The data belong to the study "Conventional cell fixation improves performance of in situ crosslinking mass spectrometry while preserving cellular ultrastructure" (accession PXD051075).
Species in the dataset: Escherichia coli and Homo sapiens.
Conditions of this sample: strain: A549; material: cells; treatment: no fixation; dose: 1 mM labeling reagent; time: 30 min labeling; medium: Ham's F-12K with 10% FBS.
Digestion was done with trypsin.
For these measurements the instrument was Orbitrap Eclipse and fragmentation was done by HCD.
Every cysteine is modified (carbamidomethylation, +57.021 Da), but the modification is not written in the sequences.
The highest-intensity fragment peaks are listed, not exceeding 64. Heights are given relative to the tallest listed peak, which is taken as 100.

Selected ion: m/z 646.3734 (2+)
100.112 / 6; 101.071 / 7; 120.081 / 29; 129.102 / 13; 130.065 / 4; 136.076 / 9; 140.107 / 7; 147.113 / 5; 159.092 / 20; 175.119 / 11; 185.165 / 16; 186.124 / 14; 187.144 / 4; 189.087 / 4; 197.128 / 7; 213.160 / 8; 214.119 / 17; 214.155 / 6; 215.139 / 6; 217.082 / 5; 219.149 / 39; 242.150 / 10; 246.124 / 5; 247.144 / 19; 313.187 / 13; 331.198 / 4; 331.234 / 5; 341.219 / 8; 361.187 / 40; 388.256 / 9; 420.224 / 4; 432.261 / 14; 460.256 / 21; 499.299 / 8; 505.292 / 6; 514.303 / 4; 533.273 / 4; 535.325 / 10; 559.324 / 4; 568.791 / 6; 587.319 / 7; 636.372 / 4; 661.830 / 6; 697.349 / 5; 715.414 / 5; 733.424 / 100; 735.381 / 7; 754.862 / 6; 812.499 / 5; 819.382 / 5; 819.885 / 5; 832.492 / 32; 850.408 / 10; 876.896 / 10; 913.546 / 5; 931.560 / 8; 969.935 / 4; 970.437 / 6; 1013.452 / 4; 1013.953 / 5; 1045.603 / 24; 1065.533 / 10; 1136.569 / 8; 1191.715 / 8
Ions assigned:
y1: 147.113
y2: 331.234
y3: 388.256
y4: 535.325
y5: 636.372
y6: 733.424
y7: 832.492
y8: 931.560
y9: 1045.603
b2: 247.144
b3: 361.187
b4: 460.256
b5: 559.324
y1-H2O: 129.102
y6-H2O: 715.414
y8-H2O: 913.546
y9-H2O++: 514.303
a2: 219.149
a4: 432.261
internal VN-CO: 186.124
internal VP: 197.128
internal VN: 214.119
internal GK(+56.03)-CO: 214.155
internal GK(+56.03): 242.150
internal VNV: 313.187
internal PTFGK(+56.03): 587.319
F immonium: 120.081
Proposed sequence: FVNVVPTFGK(+56.03)K, probability 90%
Mods: propionylation on K10
Formula: C63H98N14O15
Theoretical neutral mass: 1290.7336 Da
Mass error: -1.1 ppm
Intensity explained: 64%
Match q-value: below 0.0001
From protein: Ubiquitin-like FUBI-ribosomal protein eS30 fusion protein (FAU, P62861)
Protein's organism: Homo sapiens
Order taken from the database: F1-V2